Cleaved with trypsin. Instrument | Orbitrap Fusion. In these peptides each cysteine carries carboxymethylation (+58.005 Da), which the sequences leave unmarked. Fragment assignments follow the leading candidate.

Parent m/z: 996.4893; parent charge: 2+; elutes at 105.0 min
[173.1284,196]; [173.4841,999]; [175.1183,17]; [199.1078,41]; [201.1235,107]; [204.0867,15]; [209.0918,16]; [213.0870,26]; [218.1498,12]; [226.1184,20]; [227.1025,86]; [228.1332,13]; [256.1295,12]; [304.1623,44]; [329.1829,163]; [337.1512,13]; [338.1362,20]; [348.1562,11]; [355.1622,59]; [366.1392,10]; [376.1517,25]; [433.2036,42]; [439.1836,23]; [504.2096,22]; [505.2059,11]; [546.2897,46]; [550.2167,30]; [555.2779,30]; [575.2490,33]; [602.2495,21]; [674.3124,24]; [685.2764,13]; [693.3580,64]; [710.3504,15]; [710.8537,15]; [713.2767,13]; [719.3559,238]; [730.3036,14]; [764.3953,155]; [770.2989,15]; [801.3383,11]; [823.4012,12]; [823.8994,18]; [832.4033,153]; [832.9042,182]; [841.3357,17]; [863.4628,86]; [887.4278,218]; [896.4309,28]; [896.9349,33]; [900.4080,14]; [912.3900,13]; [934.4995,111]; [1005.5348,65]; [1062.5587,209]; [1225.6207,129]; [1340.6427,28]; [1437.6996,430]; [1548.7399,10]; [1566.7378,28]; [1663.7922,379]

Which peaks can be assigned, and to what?
175.1183 = y1 +R, 304.1623 = y2 +E, 433.2036 = y3 +E, 546.2897 = y4 +L, 693.3580 = y5 +F, 764.3953 = y6 +A, 863.4628 = y7 +V, 934.4995 = y8 +A, 1005.5348 = y9 +A, 1062.5587 = y10 +G, 1225.6207 = y11 +Y, 1340.6427 = y12 +D, 1437.6996 = y13 +P, 719.3559 = y13++, 1566.7378 = y14 +E, 1663.7922 = y15 +P, 832.4033 = y15++, 896.4309 = y16++ +Q, 201.1235 = b2 +TV, 329.1829 = b3 +Q, 555.2779 = b5 +PE, 710.3504 = y13-H2O++, 1548.7399 = y14-H2O, 823.4012 = y15-H2O++, 887.4278 = y16-H2O++, 173.1284 = a2, 199.1078 = int(PE-CO), 209.0918 = int(PE-H2O), 213.0870 = int(PD), 226.1184 = int(QP), 227.1025 = int(PE), 228.1332 = int(VQ), 337.1512 = int(QPE-H2O), 355.1622 = int(QPE), 376.1517 = int(PDY), 439.1836 = int(PEPD), 504.2096 = int(PDYGA), 575.2490 = int(PDYGAA), 602.2495 = int(PEPDY), 710.8537 = y13-H2O++ 13C, 823.8994 = y15-H2O++ 13C, 832.9042 = y15++ 13C, 896.9349 = y16++ 13C

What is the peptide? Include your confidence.
TVQPEPDYGAAVAFLEER
Estimated probability: 0.99
Not ruled out: none in contention